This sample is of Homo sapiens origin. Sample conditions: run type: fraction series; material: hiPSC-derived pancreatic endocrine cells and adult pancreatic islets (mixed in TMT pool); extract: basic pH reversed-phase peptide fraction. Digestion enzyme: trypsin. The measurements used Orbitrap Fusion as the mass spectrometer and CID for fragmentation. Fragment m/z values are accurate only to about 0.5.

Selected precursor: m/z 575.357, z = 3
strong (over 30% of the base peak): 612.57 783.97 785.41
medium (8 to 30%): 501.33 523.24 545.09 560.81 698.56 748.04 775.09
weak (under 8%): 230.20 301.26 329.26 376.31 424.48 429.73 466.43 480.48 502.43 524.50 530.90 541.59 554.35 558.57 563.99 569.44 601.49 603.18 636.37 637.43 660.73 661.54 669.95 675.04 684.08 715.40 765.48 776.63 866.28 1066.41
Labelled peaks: 376.31 = y1; 523.24 = y2; 636.37 = y3; 765.48 = y4; 612.57 = y6 2+; 669.95 = y7 2+; 698.56 = y8 2+; 329.26 = b1; 501.33 = b3; 429.73 = b4 2+; 480.48 = b5 2+; 545.09 = b6 2+; 601.49 = b7 2+; 675.04 = b8 2+; 569.44 = precursor-H2O 3+; 502.43 = b3 iso1; 637.43 = y3 iso1
Candidate: (tmt)-VGDK(tmt)TELFK(tmt)
Match probability: 0.99
Theoretical neutral mass: 1723.0489 Da; Backbone bonds with an ion: 8 of 8; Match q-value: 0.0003; Precursor neutral mass: 1723.049 Da; Stretches of unproven order: none